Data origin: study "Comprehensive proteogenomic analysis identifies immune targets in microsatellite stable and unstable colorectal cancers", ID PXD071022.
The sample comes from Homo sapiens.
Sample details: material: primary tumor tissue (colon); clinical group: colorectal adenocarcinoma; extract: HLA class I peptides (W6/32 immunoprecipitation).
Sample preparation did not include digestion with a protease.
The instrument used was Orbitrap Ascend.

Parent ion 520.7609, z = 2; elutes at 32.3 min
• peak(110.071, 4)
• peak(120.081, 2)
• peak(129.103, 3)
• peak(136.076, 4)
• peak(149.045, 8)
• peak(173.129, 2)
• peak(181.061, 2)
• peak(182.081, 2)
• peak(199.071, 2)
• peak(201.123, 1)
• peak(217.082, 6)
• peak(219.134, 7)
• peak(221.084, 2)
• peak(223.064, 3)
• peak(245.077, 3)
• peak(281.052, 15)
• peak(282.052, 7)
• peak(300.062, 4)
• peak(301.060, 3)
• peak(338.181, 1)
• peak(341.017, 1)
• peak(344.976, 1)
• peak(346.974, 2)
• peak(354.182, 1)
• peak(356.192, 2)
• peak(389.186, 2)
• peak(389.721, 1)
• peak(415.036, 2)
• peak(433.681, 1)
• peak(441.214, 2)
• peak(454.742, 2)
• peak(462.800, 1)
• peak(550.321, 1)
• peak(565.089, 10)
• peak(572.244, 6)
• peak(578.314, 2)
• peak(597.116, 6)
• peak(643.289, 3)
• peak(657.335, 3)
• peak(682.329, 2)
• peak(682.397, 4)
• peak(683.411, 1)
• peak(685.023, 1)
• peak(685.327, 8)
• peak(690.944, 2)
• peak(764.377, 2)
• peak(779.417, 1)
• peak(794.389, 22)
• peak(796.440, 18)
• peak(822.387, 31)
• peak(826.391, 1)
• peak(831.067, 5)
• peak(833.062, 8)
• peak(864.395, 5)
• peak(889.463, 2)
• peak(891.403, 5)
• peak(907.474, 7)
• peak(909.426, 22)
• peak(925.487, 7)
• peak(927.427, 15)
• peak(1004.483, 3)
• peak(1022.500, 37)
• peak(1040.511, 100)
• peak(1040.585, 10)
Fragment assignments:
* 219.13 = y(2)
* 356.19 = y(3)
* 682.40 = y(6)
* 796.44 = y(7)
* 925.49 = y(8)
* 245.08 = b(2)
* 572.24 = b(5)
* 685.33 = b(6)
* 822.39 = b(7)
* 909.43 = b(8)
* 201.12 = y(2)-H2O
* 338.18 = y(3)-H2O
* 779.42 = y(7)-NH3
* 389.72 = y(7)-H2O²⁺
* 907.47 = y(8)-H2O
* 891.40 = b(8)-H2O
* 217.08 = a(2)
* 657.34 = a(6)
* 794.39 = a(7)
* 1040.51 = p
* 110.07 = H immonium
Suggested sequence: DENGRIHSL - very high, 99%
Mods: none
Formula: C42H69N15O16
Precursor mass error: +2.5 ppm
Intensity explained: 57%
Cleavages seen: 7 of 8
Species: Homo sapiens
Neutral mass: 1039.507 Da